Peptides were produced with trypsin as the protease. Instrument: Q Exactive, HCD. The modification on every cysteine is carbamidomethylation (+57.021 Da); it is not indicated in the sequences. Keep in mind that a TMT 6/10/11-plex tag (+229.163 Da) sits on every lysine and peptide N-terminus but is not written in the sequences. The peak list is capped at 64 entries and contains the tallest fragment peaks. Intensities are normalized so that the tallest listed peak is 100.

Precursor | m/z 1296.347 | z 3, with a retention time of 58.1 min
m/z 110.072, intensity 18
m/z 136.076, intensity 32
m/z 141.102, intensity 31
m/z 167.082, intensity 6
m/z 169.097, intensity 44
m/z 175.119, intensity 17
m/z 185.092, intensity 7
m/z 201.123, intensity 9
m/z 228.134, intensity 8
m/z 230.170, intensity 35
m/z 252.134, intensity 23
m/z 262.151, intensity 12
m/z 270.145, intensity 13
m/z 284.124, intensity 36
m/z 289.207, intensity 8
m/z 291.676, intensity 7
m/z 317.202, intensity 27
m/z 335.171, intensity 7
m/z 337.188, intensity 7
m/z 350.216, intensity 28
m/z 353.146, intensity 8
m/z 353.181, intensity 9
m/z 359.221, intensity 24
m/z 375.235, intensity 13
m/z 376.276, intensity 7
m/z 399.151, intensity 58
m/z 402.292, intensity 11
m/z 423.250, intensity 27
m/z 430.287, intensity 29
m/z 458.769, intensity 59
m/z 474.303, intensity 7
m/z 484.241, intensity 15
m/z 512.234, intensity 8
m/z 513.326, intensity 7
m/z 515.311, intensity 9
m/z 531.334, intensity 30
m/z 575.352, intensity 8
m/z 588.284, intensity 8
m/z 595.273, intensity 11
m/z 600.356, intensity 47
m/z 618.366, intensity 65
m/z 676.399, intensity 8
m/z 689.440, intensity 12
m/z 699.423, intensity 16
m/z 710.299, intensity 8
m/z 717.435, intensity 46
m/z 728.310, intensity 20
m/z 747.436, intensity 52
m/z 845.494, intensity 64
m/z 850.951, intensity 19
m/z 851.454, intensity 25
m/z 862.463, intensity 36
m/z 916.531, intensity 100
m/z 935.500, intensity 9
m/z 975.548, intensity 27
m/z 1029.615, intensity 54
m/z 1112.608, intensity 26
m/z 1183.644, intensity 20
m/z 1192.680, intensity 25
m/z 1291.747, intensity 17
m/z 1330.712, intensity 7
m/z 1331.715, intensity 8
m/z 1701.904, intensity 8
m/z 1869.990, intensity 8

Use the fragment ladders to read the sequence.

The uncharged mass of the precursor at m/z 1296.347 (3+) is 3886.019 Da.

From a start of water plus a proton (19.018), the y ions read from the C-terminal end:
y1 175.119: +156.101 = R
y2 262.151: +87.032 = S
y3 375.235: +113.084 = L/I
y4 474.303: +99.068 = V
y5 575.352: +101.049 = T
y6 676.399: +101.047 = T
y7 747.436: +71.037 = A
y8 862.463: +115.027 = D
y9 975.548: +113.085 = L/I
y10 1112.608: +137.060 = H
y11 1183.644: +71.036 = A
y12 1330.712: +147.068 = F
The last y ion falls 2556.31 short of MH+, which corresponds to an unread stretch

b series, read from the N-terminus, starting from a proton (1.007):
b1 317.202: +316.195 = S with the terminal +229.16
b2 430.287: +113.085 = L/I
b3 531.334: +101.047 = T
b4 618.366: +87.032 = S
b5 717.435: +99.069 = V
b6 845.494: +128.059 = Q
b7 916.531: +71.037 = A
b8 1029.615: +113.084 = L/I
b9 1192.680: +163.065 = Y
b10 1291.747: +99.067 = V

Given the precursor mass, the b ion at 1291.747 and the y ion at 1330.712 break bonds that are 1265.57 apart: an unread stretch

Putting the steps together: SLTSVQALYV<gap 1265.57>FAHLDATTVLSR. This is not a full sequence. Any L could be I.

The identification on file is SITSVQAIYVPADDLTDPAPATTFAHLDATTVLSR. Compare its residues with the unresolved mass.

PADDLTDPAPATT accounts for the 1265.57 gap (calc. 1265.578).
Its calculated mass is 3886.020 Da, and the precursor gives 3886.019.

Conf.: 0.99
Peak annotations:
| m/z | ion |
|---|---|
| 175.119 | y1 |
| 262.151 | y2 |
| 375.235 | y3 |
| 474.303 | y4 |
| 575.352 | y5 |
| 676.399 | y6 |
| 747.436 | y7 |
| 862.463 | y8 |
| 975.548 | y9 |
| 1112.608 | y10 |
| 1183.644 | y11 |
| 1330.712 | y12 |
| 850.951 | y16++ |
| 317.202 | b1 |
| 430.287 | b2 |
| 531.334 | b3 |
| 618.366 | b4 |
| 717.435 | b5 |
| 845.494 | b6 |
| 916.531 | b7 |
| 1029.615 | b8 |
| 1192.680 | b9 |
| 1291.747 | b10 |
| 513.326 | b3-H2O |
| 600.356 | b4-H2O |
| 699.423 | b5-H2O |
| 289.207 | a1 |
| 402.292 | a2 |
| 689.440 | a5 |
| 141.102 | internal PA-CO |
| 169.097 | internal PA |
| 201.123 | internal TV |
| 228.134 | internal VQ |
| 252.134 | internal PAT-H2O |
| 270.145 | internal PAT |
| 284.124 | internal PAD |
| 337.188 | internal PAPA |
| 399.151 | internal PADD |
| 512.234 | internal PADDL |
| 110.072 | immonium H |
| 136.076 | immonium Y |
| 230.170 | cleaved tag |
| 851.454 | y16++ isotope |
| 1331.715 | y12 isotope |